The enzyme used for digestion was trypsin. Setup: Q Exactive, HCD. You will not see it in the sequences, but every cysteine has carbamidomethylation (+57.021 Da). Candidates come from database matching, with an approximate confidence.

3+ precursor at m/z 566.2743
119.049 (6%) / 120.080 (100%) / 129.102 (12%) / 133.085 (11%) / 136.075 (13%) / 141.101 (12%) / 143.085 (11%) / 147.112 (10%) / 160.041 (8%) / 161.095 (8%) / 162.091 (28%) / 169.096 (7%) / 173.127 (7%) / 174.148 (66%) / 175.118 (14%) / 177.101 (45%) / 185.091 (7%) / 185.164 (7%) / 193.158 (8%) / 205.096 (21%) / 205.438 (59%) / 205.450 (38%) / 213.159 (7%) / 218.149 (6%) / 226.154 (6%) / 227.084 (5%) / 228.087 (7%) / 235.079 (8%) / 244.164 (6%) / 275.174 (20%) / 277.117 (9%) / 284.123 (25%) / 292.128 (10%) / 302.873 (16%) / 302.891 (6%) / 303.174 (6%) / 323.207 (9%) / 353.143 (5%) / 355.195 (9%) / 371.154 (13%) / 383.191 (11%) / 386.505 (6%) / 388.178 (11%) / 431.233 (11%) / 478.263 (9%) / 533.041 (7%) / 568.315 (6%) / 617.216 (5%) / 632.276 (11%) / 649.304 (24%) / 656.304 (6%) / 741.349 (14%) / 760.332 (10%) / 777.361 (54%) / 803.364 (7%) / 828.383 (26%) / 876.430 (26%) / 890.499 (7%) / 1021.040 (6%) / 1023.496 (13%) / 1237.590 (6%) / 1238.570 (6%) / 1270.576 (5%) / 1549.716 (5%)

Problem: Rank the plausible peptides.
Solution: GFSPADVFVQW(+31.99)QQR, 90%

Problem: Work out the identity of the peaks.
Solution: 175.118 (y1); 303.174 (y2); 431.233 (y3); 649.304 (y4); 777.361 (y5); 876.430 (y6); 1023.496 (y7); 1237.590 (y9); 205.096 (b2); 292.128 (b3); 632.276 (y4-NH3); 760.332 (y5-NH3); 656.304 (b7-H2O); 803.364 (b8-H2O); 177.101 (a2); 284.123 (internal-PAD); 371.154 (internal-SPAD); 383.191 (internal-PADV); 120.080 (imm. F)